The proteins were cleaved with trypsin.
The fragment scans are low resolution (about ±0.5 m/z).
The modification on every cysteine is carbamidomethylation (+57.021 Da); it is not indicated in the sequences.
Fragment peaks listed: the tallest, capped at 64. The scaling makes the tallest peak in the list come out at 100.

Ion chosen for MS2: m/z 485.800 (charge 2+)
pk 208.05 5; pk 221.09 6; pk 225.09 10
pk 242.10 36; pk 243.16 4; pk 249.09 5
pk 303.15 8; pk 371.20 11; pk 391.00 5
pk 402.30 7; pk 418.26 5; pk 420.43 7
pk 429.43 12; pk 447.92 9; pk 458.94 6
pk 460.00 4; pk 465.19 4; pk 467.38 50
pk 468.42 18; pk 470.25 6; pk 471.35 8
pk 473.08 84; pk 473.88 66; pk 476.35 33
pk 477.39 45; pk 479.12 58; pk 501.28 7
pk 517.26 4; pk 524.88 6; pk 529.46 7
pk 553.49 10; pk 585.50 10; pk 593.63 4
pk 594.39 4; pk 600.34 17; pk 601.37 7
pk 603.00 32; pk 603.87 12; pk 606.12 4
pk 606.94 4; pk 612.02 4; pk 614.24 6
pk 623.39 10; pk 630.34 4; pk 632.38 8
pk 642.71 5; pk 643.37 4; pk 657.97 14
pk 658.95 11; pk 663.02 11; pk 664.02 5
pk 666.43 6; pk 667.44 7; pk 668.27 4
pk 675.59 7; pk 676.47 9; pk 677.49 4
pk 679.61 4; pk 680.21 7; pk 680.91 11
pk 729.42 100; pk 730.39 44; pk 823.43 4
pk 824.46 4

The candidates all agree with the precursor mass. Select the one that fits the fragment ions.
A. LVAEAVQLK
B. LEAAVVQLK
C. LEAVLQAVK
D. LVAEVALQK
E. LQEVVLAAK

E = LQEVVLAAK. Matched b and y ions: 2 for A, 3 for B, 3 for C, 3 for D and 9 for E.

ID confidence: very high
Peak assignments:
| m/z | ion |
|---|---|
| 402.30 | y4 |
| 501.28 | y5 |
| 600.34 | y6 |
| 729.42 | y7 |
| 429.43 | y8^2 |
| 242.10 | b2 |
| 371.20 | b3 |
| 470.25 | b4 |
| 225.09 | b2-NH3 |
| 476.35 | p-H2O^2 |
| 601.37 | y6 13C |
| 730.39 | y7 13C |